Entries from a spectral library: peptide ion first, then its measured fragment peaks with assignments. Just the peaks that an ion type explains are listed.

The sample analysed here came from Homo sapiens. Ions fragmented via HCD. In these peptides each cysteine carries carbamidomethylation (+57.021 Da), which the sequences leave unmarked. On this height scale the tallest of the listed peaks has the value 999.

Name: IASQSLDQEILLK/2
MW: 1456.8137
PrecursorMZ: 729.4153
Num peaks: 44
101.072 426 imm Q
102.056 75 imm E
129.103 681 y1-H2O
130.087 356 y1-NH3
147.113 699 y1
157.134 817 a2
159.076 108 internal AS
173.129 147 internal SL-CO
183.113 97 internal SL-H2O
185.129 985 b2
198.088 171 internal SQ-H2O
199.181 85 internal IL-CO
201.124 302 internal SL
216.098 623 internal SQ
227.175 81 internal IL
229.119 141 internal LD
244.094 104 internal DQ
244.166 73 a3
254.150 91 b3-H2O
258.109 93 internal QE
260.197 381 y2
269.125 119 internal ASQ-H2O
272.160 166 b3
285.120 159 internal SQS-H2O
287.137 96 internal ASQ
303.130 130 internal SQS
371.194 75 internal QEI
373.137 159 internal DQE
373.282 410 y3
469.241 77 b5-H2O
486.222 224 internal LDQE
486.366 260 y4
584.834 116 y10-H2O++
615.417 119 y5
628.355 108 y11-H2O++
726.435 91 y6-NH3
743.468 278 y6
858.498 595 y7
971.582 398 y8
1058.612 999 y9
1169.654 139 y10-NH3
1186.658 84 y10
1273.707 356 y11
1344.747 153 y12
Confidence: secure, 99%

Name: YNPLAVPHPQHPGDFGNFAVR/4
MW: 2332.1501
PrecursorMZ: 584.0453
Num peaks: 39
110.071 85 imm H
120.080 96 imm F
136.076 999 imm Y
175.119 68 y1
183.149 426 internal PL-CO
185.127 43 internal LA
207.123 45 internal PH-CO
211.144 238 internal PL
235.119 136 internal PH
250.118 193 a2
261.087 194 b2-NH3
278.115 277 b2
282.181 413 internal PLA
345.225 107 y3
363.179 91 internal HPQ
381.253 133 internal PLAV
405.227 46 internal AVPH
492.296 98 y4
540.268 256 y10++
559.280 103 b5
597.293 90 internal PHPQH
606.345 69 y5
608.802 49 y11++
615.987 45 y17+++
616.319 61 y17+++ iso1
653.681 76 y18+++
663.366 127 y6
686.021 148 y19+++
686.358 335 y19+++ iso1
712.357 61 y13-H2O++
721.350 443 y13++
780.882 46 y14-H2O++
789.887 80 y14++
790.394 95 y14++ iso1
810.429 83 y7
829.903 39 y15-NH3++
838.409 711 y15++
923.465 249 y17++
1079.529 277 y10
Confidence: secure, 99%

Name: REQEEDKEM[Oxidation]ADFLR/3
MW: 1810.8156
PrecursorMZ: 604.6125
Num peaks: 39
112.087 13 imm R-NH3
120.081 42 imm F
158.092 33 y1-NH3
175.118 248 y1
244.130 39 internal DK
268.140 39 b2-H2O
271.177 34 y2-NH3
286.151 80 b2
288.203 45 y2
355.159 31 internal EDK-H2O
373.172 25 internal EDK
414.209 82 b3
435.269 396 y3
449.206 24 y7++
481.257 27 y8-CH4SO++
513.259 117 y8++
513.726 417 b8-H2O++
515.256 31 a4
522.733 353 b8++
526.227 24 b4-NH3
538.769 25 y9-CH4SO++
543.254 203 b4
550.298 237 y4
570.774 37 y9++
583.278 999 prec-CH4SO+++
596.251 113 b9++
598.604 206 prec-H2O+++
598.939 336 prec-NH3+++
621.335 536 y5
644.302 77 a5
672.294 371 b5
689.286 138 b11++
704.373 457 y6-CH4SO
768.367 243 y6
787.320 885 b6
833.413 356 y7-CH4SO
879.400 40 y7-H2O
897.414 192 y7
915.412 226 b7
Confidence: secure, 99%

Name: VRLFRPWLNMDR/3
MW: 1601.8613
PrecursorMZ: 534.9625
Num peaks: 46
112.088 87 imm R-NH3
120.082 71 imm F
157.109 27 y1-H2O
158.093 100 y1-NH3
159.093 25 imm W
175.120 846 y1
239.151 316 b2-NH3
256.145 75 internal PW-CO
256.177 114 b2
273.120 67 y2-NH3
284.140 98 internal PW
290.147 25 y2
328.206 94 b5-NH3++
336.720 279 b5++
369.263 48 b3
376.733 81 b6-NH3++
397.223 15 internal PWL
404.159 17 y3-NH3
421.190 84 y3
466.227 106 y7++
469.774 88 b7-NH3++
478.288 221 b7++
488.337 16 a4
501.940 69 y11+++
516.333 68 b4
518.206 138 y4-NH3
528.958 57 prec-H2O+++
529.290 272 prec-NH3+++
591.851 224 b9++
592.352 244 b9++ iso1
617.816 211 y9++
631.296 23 y5-NH3
648.316 274 y5
655.404 279 b5-NH3
657.369 70 b10++
674.356 666 y10++
706.370 28 b11-NH3++
714.884 945 b11++
715.386 999 b11++ iso1
743.892 232 y11-NH3++
744.394 318 y11-NH3++ iso1
834.398 92 y6
931.451 219 y7
938.546 110 b7-NH3
955.573 20 b7
1051.632 17 b8-NH3
Confidence: secure, 99%

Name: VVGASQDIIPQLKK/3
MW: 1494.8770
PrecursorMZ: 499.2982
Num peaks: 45
101.071 67 imm Q
129.066 57 internal GA
129.102 190 y1-H2O
147.113 43 y1
157.097 31 internal VG
171.149 598 a2
198.088 31 internal SQ-H2O
199.144 199 b2
216.098 117 internal SQ
226.119 149 internal PQ
228.135 22 internal VGA
242.187 37 internal LK
244.094 32 internal QD
256.166 28 b3
275.207 82 y2
307.205 83 y5++
327.206 27 b4
331.124 121 internal SQD
339.203 118 internal IPQ
344.157 28 internal GASQ
357.178 36 internal QDI
388.291 80 y3
402.163 20 internal ASQD
444.210 47 internal SQDI
452.283 15 internal IIPQ
467.296 103 internal PQLK
470.262 16 internal QDII
516.348 32 y4
532.826 33 y9-H2O++
533.325 41 y9-NH3++
541.834 28 y9++
542.290 15 b6
585.348 85 y10++
613.403 999 y5
640.868 21 y12-NH3++
649.379 181 y12++
657.319 140 b7
698.913 43 y13++
726.487 279 y6
770.410 21 b8
839.570 125 y7
954.597 254 y8
1065.629 35 y9-NH3
1082.651 41 y9
1169.694 22 y10
Confidence: secure, 99%